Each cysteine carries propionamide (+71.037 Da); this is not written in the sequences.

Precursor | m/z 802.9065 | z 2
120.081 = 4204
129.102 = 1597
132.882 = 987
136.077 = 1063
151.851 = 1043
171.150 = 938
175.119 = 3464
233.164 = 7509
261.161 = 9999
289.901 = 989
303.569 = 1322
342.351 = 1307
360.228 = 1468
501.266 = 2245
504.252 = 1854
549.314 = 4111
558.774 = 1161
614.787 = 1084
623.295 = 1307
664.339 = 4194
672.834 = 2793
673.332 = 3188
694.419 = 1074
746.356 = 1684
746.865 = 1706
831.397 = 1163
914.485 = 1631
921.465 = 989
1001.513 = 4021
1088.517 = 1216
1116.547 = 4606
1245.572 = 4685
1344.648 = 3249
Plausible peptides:
1) LFVEDSIHDQFVR - 99%
PTMs: none; Mass error: -0.6 ppm; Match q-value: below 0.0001; Source protein: 10-formyltetrahydrofolate dehydrogenase (ALDH1L1, E1BMG9); Protein's organism: Bos taurus; Stretches of unproven order: I7-H8, Q10-V12
Identified fragments: 120.08 [F immonium], 175.12 [y1], 233.16 [a2], 261.16 [b2], 360.23 [b3], 501.27 [y8 2+], 549.31 [y4], 558.77 [y9 2+], 614.79 [y10-NH3 2+], 623.30 [y10 2+], 664.34 [y5], 672.83 [y11 2+], 673.33 [b6-H2O], 746.36 [y12 2+], 914.49 [y7], 1001.51 [y8], 1116.55 [y9], 1245.57 [y10], 1344.65 [y11]

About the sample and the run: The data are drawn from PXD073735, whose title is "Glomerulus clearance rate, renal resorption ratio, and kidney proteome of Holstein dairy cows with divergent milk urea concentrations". Taxon: Bos taurus. Experimental condition: strain: German Holstein; material: kidney cortex and medulla; medium: total mixed ration, 15% crude protein. Proteolytic enzyme: trypsin. These spectra were measured on Q Exactive HF.